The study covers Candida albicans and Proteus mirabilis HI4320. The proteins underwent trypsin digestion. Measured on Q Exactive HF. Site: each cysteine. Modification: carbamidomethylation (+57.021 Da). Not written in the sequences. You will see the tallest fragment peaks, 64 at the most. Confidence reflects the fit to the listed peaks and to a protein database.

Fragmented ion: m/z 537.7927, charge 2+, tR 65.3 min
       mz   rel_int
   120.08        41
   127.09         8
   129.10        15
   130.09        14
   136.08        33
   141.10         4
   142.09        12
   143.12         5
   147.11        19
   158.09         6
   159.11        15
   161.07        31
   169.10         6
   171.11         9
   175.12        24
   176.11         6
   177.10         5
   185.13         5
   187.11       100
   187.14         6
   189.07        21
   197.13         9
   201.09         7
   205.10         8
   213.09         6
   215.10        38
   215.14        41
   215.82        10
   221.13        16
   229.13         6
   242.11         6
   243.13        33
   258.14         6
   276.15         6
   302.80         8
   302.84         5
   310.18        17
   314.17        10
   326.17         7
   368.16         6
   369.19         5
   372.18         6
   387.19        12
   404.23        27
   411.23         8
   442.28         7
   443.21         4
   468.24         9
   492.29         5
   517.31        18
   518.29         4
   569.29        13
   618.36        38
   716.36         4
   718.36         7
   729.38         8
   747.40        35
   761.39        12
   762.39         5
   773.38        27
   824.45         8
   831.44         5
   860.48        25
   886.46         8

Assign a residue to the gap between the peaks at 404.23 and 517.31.
They sit 113.08 apart, and that matches leucine or isoleucine (L/I) (residue mass 113.08).

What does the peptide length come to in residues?
Residue count: 10.

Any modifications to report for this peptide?
Negative.

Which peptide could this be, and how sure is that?
DVLETLGTAR
Probability correct: 99%
Other contenders: none found

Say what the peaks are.
- 175.12: y1
- 404.23: y4
- 517.31: y5
- 618.36: y6
- 747.40: y7
- 860.48: y8
- 215.10: b2
- 158.09: y1-NH3
- 229.13: y2-NH3
- 729.38: y7-H2O
- 310.18: b3-H2O
- 187.11: a2
Likely interfering peptide: GMLGFTGTYK/2 at m/z 537.77, with y1 147.11, b2 189.07, y3 411.23, y4 468.24, y5 569.29, y6 716.36, y7 773.38, y8 886.46